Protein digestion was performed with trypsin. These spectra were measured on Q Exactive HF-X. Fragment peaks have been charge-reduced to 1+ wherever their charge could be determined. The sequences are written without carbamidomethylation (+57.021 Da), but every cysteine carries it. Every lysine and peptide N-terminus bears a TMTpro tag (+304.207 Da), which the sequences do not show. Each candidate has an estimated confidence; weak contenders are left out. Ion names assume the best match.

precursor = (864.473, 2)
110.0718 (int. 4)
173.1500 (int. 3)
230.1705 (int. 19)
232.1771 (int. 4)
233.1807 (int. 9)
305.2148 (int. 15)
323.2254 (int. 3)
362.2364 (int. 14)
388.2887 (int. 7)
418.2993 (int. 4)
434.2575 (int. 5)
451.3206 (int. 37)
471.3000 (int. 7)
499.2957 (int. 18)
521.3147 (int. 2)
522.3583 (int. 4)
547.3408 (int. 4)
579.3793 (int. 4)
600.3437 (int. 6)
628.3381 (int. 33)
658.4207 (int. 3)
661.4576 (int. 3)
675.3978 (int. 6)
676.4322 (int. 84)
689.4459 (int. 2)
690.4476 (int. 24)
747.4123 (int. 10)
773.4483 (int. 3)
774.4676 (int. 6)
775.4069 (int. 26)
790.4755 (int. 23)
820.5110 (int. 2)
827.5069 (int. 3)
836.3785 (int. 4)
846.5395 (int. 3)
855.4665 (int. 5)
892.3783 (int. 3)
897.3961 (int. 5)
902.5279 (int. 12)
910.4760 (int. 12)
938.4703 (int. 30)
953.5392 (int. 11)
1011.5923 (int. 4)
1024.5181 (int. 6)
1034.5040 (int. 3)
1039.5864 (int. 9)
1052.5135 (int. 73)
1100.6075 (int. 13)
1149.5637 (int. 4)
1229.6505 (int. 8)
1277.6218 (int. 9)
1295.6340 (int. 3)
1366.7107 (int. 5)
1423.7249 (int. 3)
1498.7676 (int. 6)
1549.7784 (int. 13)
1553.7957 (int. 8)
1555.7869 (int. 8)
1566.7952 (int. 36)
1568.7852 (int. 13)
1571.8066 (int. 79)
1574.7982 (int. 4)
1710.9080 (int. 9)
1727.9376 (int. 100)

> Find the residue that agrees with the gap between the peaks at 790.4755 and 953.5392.
Measured gap 163.0637 versus residue mass 163.0633: a match to tyrosine (Y).

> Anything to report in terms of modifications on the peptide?
None to report.

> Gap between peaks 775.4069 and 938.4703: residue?
The separation is 163.0634, consistent with tyrosine (Y) at residue mass 163.0633.

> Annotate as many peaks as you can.
451.3206: y1 +K | 579.3793: y2 +Q | 676.4322: y3 +P | 790.4755: y4 +N | 953.5392: y5 +Y | 1100.6075: y6 +F | 1229.6505: y7 +E | 1366.7107: y8 +H | 362.2364: b1 +G | 499.2957: b2 +H | 628.3381: b3 +E | 775.4069: b4 +F | 938.4703: b5 +Y | 1052.5135: b6 +N | 1149.5637: b7 +P | 1277.6218: b8 +Q | 658.4207: y3-H2O | 773.4483: y4-NH3 | 1034.5040: b6-H2O | 471.3000: a2 | 600.3437: a3 | 747.4123: a4 | 910.4760: a5 | 1024.5181: a6 | 855.4665: parent-H2O²⁺ | 1727.9376: parent | 110.0718: imm. H | 305.2148: cleaved tag

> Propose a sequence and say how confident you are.
GHEFYNPQK
Probability correct: 99%
Could also be: none

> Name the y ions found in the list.
y1, y2, y3, y4, y5, y6, y7 and y8.

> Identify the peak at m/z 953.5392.
The peak at m/z 953.5392 is assigned to y5, which represents the last 5 residues (YNPQK), charge 1+.

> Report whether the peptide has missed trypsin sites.
No missed sites.